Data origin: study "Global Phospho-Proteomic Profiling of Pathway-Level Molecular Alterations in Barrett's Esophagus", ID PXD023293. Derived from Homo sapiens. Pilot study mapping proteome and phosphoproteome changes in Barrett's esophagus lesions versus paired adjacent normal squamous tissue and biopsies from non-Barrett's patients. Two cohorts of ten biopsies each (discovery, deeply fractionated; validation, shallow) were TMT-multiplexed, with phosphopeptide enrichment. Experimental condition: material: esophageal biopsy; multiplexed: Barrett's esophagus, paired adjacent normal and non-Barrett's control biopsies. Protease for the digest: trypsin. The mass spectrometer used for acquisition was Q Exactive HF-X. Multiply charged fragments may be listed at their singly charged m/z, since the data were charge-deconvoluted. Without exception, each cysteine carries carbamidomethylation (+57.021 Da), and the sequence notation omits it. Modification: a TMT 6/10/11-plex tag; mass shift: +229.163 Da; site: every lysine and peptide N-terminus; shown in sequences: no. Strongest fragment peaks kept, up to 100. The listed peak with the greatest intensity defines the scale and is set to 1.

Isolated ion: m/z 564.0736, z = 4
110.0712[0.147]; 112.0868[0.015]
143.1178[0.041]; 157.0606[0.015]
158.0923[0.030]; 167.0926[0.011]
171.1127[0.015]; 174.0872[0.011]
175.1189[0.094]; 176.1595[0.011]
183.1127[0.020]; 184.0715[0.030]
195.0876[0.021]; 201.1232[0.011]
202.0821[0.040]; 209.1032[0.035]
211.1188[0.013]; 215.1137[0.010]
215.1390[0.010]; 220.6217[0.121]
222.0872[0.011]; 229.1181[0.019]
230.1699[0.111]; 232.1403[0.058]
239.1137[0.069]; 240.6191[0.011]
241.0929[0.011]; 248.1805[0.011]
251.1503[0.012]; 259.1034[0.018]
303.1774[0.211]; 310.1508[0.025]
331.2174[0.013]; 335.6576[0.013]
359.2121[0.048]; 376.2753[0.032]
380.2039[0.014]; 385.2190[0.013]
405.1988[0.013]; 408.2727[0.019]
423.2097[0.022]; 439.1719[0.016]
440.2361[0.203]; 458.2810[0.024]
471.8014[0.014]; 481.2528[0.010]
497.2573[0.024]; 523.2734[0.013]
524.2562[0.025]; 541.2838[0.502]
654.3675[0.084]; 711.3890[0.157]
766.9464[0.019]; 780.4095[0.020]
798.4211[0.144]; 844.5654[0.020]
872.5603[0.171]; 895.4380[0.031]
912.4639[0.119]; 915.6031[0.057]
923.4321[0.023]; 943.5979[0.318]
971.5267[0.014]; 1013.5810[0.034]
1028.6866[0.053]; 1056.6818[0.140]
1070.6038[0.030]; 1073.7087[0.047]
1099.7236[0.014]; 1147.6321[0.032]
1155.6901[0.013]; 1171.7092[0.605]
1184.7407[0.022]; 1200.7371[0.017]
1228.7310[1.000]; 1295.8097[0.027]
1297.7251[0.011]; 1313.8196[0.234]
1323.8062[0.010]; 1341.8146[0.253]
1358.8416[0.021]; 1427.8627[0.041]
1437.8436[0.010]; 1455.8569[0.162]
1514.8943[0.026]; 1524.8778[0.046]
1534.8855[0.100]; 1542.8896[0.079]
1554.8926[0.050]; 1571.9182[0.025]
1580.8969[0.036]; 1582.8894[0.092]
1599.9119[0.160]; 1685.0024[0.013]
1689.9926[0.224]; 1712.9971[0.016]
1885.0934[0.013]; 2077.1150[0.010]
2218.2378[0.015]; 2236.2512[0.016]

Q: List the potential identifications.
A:
- EVGKALDGINSGITHAGR - confident

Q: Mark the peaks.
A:
  110.0712 Imm-H
  112.0868 Imm-R-NH3
  143.1178 int. GI-CO
  158.0923 y(1)-NH3
  171.1127 int. GI
  174.0872 int. NS-CO
  175.1189 y(1)
  184.0715 int. NS-H2O
  201.1232 int. LD-CO
  202.0821 int. NS
  209.1032 int. HA
  211.1188 int. TH-CO
  215.1137 y(2)-NH3
  215.1390 int. IT
  220.6217 y(4) 2+
  229.1181 int. LD
  230.1699 tag ion
  232.1403 y(2)
  239.1137 int. TH
  241.0929 int. NSG-H2O
  259.1034 int. NSG
  303.1774 y(3)
  310.1508 int. THA
  331.2174 a(1)
  359.2121 b(1)
  423.2097 y(4)-NH3
  440.2361 y(4)
  458.2810 b(2)
  523.2734 y(5)-H2O
  524.2562 y(5)-NH3
  541.2838 y(5)
  654.3675 y(6)
  711.3890 y(7)
  780.4095 y(8)-H2O
  798.4211 y(8)
  844.5654 a(4)
  872.5603 b(4)
  895.4380 y(9)-NH3
  912.4639 y(9)
  915.6031 a(5)
  943.5979 b(5)
  1028.6866 a(6)
  1056.6818 b(6)
  1171.7092 b(7)
  1200.7371 a(8)
  1228.7310 b(8)
  1313.8196 a(9)
  1323.8062 b(9)-H2O
  1341.8146 b(9)
  1427.8627 a(10)
  1437.8436 b(10)-H2O
  1455.8569 b(10)
  1514.8943 a(11)
  1524.8778 b(11)-H2O
  1542.8896 b(11)
  1571.9182 a(12)
  1582.8894 b(12)-NH3
  1599.9119 b(12)
  1685.0024 a(13)
  1712.9971 b(13)

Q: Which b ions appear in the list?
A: b1, b2, b4, b5, b6, b7, b8, b9, b10, b11, b12 and b13.

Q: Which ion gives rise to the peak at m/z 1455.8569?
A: The ion b(10) gives the peak at m/z 1455.8569; it corresponds to the first 10 residues (EVGKALDGIN), charge 1+.